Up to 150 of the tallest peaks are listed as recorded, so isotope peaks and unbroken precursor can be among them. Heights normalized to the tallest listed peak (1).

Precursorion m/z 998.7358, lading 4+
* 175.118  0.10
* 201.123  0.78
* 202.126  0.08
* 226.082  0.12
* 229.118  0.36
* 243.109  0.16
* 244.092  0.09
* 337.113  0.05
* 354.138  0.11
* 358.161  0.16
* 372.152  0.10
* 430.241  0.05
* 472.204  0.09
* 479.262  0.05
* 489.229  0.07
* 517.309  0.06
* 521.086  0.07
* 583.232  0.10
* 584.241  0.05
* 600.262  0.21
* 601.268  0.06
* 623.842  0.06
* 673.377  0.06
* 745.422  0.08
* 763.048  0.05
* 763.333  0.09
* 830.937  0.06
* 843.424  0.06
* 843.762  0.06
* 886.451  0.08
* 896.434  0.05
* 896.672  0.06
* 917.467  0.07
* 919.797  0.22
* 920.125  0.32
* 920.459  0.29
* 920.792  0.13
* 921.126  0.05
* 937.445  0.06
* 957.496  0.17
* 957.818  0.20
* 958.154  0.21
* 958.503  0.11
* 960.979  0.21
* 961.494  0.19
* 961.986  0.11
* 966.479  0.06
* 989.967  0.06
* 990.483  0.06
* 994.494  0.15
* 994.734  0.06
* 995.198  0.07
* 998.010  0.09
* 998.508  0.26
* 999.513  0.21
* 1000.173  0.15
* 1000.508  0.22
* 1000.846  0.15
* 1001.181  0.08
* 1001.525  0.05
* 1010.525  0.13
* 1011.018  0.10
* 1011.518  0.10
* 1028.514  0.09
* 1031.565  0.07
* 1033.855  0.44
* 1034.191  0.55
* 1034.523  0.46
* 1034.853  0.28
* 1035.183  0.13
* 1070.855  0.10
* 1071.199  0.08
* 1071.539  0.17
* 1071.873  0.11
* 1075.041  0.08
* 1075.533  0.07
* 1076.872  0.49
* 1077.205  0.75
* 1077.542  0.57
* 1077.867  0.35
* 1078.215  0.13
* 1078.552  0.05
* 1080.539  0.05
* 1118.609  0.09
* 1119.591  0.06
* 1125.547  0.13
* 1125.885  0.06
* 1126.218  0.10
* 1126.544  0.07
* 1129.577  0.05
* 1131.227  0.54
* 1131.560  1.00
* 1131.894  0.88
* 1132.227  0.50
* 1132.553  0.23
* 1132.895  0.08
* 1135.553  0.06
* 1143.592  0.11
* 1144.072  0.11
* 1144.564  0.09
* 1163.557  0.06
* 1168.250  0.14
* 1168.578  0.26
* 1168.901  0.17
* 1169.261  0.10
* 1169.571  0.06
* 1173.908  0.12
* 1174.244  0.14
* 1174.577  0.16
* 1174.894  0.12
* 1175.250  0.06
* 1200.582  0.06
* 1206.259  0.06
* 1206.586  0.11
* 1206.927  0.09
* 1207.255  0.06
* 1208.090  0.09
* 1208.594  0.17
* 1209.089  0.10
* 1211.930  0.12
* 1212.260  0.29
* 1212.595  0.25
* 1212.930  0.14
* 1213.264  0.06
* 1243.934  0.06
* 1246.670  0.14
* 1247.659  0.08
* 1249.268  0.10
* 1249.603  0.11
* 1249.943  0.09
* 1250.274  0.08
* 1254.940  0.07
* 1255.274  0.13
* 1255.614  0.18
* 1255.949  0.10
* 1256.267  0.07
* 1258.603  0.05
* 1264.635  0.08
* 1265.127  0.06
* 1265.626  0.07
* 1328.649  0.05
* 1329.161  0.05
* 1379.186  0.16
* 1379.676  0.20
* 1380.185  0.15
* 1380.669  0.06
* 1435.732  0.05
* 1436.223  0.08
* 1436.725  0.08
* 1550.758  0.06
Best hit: DIENQYETQITQIEHEVSSSGQEVQSSAKEVTQLR via the M+1 peak
Confidence: 0.85
Modifications: none | Calculated mass: 3989.9090 Da | Matched intensity: 65% | Backbone bonds with an ion: 21 of 34 | Precursor neutral mass: 3990.914 Da (M+1 peak)
Ions assigned:
y1: 175.118
a2: 201.123
a2 isotope: 202.126
EN-H2O internal: 226.082
b2: 229.118
NQ internal: 243.109
EN internal: 244.092
ENQ-H2O internal: 354.138
b3: 358.161
ENQ internal: 372.152
b4: 472.204
y4: 517.309
b5-NH3: 583.232
b5-NH3 isotope: 584.241
b5: 600.262
b5 isotope: 601.268
y11^2+: 623.842
y12^2+: 673.377
y6: 745.422
b6: 763.333
y23^3+: 843.424
y23^3+ isotope: 843.762
y17^2+: 917.467
y25^3+: 919.797
y25^3+ isotope: 920.125
y25^3+ 2nd isotope: 920.459
y25^3+ 3rd isotope: 920.792
y26^3+: 957.496
y18^2+: 960.979
y19^2+: 1010.525
y19^2+ isotope: 1011.018
y19^2+ 2nd isotope: 1011.518
y28^3+: 1033.855
y28^3+ isotope: 1034.191
y28^3+ 2nd isotope: 1034.523
y28^3+ 3rd isotope: 1034.853
y20^2+: 1075.041
y29^3+: 1076.872
y29^3+ isotope: 1077.205
y29^3+ 2nd isotope: 1077.542
y29^3+ 3rd isotope: 1077.867
y10: 1118.609
y30^3+: 1131.227
y30^3+ isotope: 1131.560
y30^3+ 2nd isotope: 1131.894
y30^3+ 3rd isotope: 1132.227
y31^3+: 1173.908
y31^3+ isotope: 1174.244
y31^3+ 2nd isotope: 1174.577
y22^2+: 1208.090
y22^2+ isotope: 1208.594
y22^2+ 2nd isotope: 1209.089
y32^3+: 1211.930
y32^3+ isotope: 1212.260
y32^3+ 2nd isotope: 1212.595
y32^3+ 3rd isotope: 1212.930
y11: 1246.670
y33^3+: 1254.940
y33^3+ isotope: 1255.274
y33^3+ 2nd isotope: 1255.614
y33^3+ 3rd isotope: 1255.949
y23^2+: 1264.635
y23^2+ isotope: 1265.127
y23^2+ 2nd isotope: 1265.626
y24^2+: 1328.649
y24^2+ isotope: 1329.161
y25^2+: 1379.186
y26^2+: 1435.732
y26^2+ isotope: 1436.223
y26^2+ 2nd isotope: 1436.725

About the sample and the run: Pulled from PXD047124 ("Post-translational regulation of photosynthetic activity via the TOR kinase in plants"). The sample analysed here came from Nicotiana benthamiana. The sample was digested using trypsin. Setup: Q Exactive, HCD.